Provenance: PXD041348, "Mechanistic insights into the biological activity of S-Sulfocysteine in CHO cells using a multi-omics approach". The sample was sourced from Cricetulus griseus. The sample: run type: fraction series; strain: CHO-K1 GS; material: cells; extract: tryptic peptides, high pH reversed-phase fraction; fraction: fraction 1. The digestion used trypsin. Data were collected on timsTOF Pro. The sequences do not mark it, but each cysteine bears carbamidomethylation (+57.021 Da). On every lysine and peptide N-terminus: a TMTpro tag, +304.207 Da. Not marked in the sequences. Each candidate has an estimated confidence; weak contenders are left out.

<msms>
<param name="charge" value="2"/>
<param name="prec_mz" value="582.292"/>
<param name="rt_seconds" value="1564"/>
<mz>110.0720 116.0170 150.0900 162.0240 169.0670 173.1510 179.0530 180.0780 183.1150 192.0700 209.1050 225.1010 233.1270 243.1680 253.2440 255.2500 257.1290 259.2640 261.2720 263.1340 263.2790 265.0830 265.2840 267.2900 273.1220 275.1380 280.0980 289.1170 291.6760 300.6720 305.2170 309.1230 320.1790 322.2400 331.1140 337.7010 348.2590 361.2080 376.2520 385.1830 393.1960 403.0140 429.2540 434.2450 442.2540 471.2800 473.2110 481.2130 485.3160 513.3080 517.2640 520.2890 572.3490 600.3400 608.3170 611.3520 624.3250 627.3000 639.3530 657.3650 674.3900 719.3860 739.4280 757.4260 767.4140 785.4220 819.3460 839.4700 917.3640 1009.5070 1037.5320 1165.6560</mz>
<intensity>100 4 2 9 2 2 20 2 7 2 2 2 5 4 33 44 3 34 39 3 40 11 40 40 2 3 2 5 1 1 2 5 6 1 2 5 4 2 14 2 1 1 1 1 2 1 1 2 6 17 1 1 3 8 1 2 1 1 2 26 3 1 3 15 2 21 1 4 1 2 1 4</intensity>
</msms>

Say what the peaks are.
280.0980,y2 +TC
376.2520,b1 +A
513.3080,b2 +H
600.3400,b3 +S
657.3650,b4 +G
785.4220,b5 +Q
639.3530,b4-18
320.1790,b4-18^2
767.4140,b5-18
348.2590,a1
485.3160,a2
572.3490,a3
757.4260,a5
273.1220,int. SGQ
110.0720,Imm-H
305.2170,whole tag

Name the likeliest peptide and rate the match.
AHSGQVTC 0.98

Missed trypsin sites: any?
It has none.

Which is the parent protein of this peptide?
Methylosome protein WDR77 (Wdr77, A0A9J7JBS8), residues 165 to 172; it is shared, with other genes numbering 2.